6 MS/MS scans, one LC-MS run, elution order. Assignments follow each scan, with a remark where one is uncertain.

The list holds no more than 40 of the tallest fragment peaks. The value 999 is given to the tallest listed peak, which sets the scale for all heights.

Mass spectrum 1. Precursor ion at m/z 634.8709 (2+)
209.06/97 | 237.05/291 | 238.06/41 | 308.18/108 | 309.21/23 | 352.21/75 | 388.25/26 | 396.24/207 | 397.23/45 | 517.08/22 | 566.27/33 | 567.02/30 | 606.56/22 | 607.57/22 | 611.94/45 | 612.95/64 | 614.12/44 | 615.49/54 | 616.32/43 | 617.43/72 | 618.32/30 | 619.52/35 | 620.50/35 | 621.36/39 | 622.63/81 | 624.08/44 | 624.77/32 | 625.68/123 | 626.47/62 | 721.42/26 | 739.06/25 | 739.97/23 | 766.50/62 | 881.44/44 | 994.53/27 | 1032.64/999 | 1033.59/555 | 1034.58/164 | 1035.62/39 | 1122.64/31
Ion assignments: y3 +IKK = 388.25, y6 +FAD = 721.42, y9 +PTI = 1032.64, b2 +HV = 237.05, b7 = 766.50, b8 +D = 881.44, b9 +I = 994.53, b10 +K = 1122.64, a2 = 209.06, precursor-18^2+ = 625.68, y9 isotope = 1033.59
Interpretation: HVPTIFADIKK
Confidence in the match: almost certain, 99%
PTMs: none | Precursor error: -1.3 ppm

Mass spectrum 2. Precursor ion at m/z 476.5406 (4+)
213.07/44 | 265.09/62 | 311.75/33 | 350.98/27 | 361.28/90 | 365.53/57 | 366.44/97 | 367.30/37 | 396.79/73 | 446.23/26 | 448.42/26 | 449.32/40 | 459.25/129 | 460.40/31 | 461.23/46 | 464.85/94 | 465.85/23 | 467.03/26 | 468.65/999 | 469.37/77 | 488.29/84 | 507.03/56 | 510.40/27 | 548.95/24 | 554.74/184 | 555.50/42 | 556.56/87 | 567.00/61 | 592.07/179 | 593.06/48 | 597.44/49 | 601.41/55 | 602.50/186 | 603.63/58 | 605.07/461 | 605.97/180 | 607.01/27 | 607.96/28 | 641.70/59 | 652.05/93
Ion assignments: y4 = 488.29, y5 +I = 601.41, y10^2+ = 507.03, y11^2+ +V = 556.56, y12^2+ +A = 592.07, y16^3+ = 554.74, b6^2+ = 361.28, b10^2+ = 510.40, b11^2+ +L = 567.00, b12^2+ +A = 602.50, b13^2+ +V = 652.05
Interpretation: LKDHQVAVAGLAVIVNKK
Confidence in the match: almost certain, 99%
PTMs: none | Precursor error: -4.3 ppm

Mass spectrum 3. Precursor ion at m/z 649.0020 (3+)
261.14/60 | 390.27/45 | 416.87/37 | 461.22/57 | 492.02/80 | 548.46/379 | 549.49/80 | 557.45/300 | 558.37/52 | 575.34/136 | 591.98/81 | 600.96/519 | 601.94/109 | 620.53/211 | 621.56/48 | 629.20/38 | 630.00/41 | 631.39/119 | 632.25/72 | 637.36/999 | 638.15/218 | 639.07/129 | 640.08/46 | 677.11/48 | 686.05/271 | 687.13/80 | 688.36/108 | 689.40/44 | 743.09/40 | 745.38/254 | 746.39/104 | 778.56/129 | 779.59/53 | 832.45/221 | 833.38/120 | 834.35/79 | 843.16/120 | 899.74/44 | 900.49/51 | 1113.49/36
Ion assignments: y2 +NK = 261.14, y3 +E = 390.27, y4 +A = 461.22, y5 +N = 575.34, y6 +I = 688.36, y7 +G = 745.38, y8 +S = 832.45, y8^2+ = 416.87, b10 = 1113.49, b10^2+ = 557.45, b11^2+ +S = 600.96, b13^2+ +GI = 686.05, b14^2+ +N = 743.09, b15^2+ +A = 778.56, b16^2+ +E = 843.16, b9-18^2+ = 492.02, b10-18^2+ = 548.46, b11-18^2+ = 591.98, b12-18^2+ = 620.53, y6 isotope = 689.40, y7 isotope = 746.39, y8 isotope = 833.38
Interpretation: QLAQEELSTLSGINAENK
Confidence in the match: highly likely, 90%
PTMs: none | Precursor error: +2.1 ppm

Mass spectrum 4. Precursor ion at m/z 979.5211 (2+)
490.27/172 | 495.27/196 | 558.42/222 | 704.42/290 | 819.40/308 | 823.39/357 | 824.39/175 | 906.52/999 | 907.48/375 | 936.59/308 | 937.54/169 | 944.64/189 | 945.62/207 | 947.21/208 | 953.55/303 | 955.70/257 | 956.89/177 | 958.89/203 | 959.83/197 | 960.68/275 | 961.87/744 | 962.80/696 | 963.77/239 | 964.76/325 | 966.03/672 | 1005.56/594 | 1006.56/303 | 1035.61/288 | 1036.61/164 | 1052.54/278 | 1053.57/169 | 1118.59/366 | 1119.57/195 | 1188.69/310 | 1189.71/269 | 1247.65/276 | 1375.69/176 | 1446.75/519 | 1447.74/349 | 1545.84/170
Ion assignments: y4 = 490.27, y6 +TL = 704.42, y7 +D = 819.40, y8 +S = 906.52, y9 +V = 1005.56, y10 +I = 1118.59, y11 +E = 1247.65, y12 +Q = 1375.69, y13 +A = 1446.75, y14 +V = 1545.84, b9 = 953.55, b10 +V = 1052.54, b5-17 = 495.27, b8-17 = 823.39, b10-17 = 1035.61, b8-17 isotope = 824.39, y8 isotope = 907.48, y9 isotope = 1006.56, b10-17 isotope = 1036.61, b10 isotope = 1053.57, y10 isotope = 1119.57, y13 isotope = 1447.74
Interpretation: QGNIVAQEIVSDTLNQTK
Confidence in the match: highly likely, 90%
PTMs: none | Precursor error: +8.2 ppm

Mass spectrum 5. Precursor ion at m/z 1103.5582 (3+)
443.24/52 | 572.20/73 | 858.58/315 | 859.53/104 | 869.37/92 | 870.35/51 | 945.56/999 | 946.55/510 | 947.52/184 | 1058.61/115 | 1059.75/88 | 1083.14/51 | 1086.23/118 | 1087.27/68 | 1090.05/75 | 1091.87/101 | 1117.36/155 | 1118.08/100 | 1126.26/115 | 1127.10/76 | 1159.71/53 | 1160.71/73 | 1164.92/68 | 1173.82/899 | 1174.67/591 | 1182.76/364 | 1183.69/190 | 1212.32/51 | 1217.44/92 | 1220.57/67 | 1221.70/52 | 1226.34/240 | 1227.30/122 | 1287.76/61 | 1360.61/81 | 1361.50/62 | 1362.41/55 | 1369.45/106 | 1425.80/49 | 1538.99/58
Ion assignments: y8 = 858.58, y9 +S = 945.56, y10 +I = 1058.61, y11 +T = 1159.71, y12 +Q = 1287.76, y23^2+ = 1220.57, y26^2+ +PTV = 1369.45, b4 = 443.24, b5 +E = 572.20, b8 +PTV = 869.37, b21^2+ = 1126.26, b22^2+ +I = 1182.76, b23^2+ +S = 1226.34, b22-18^2+ = 1173.82, b23-18^2+ = 1217.44, y8 isotope = 859.53, b8 isotope = 870.35, y9 isotope = 946.55, y10 isotope = 1059.75
Interpretation: NDNVEPTVTSASDQTTTFIQTISPTAIEISK
Confidence in the match: highly likely, 90%
PTMs: none | Precursor error: +6.7 ppm

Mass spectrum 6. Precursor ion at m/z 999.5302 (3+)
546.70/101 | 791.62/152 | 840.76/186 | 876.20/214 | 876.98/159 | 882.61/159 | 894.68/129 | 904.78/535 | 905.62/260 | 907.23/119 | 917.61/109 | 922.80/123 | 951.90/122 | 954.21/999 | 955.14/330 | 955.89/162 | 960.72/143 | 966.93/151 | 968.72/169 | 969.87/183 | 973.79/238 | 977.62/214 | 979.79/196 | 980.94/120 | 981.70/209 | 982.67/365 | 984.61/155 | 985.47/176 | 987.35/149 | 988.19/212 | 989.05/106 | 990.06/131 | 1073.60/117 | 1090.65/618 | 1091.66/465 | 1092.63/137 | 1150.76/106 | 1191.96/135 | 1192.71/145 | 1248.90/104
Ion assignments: y9 = 894.68, y11 +PV = 1090.65, b9 = 882.61, b17^2+ = 840.76, b18^2+ +A = 876.20, b19^2+ +G = 904.78, b20^2+ +V = 954.21, y11-17 = 1073.60, b25-18^2+ = 1150.76, y11 isotope = 1091.66
Interpretation: VALEAGLVESGDNIVIVAGVPVGTGGTNTMR
Confidence in the match: about even, 60%

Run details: Organisms in this study: Streptococcus agalactiae FSL S3-026 and Streptococcus dysgalactiae subsp. equisimilis SK1249. The study examines how the multidomain architecture of the Streptococcus dysgalactiae phage endolysin PlySK1249 (amidase, LysM binding and CHAP endopeptidase domains) contributes to lysis and how host cell wall proteases cleave it. LC-MS/MS was used for three purposes: peptidoglycan digests from the full enzyme and truncated constructs, gel bands of proteolysed endolysin, and size-exclusion fractions of a cell wall protein extract, to identify the proteases. Cleaved with trypsin. MS2 resolution: low (0.5 m/z tolerance).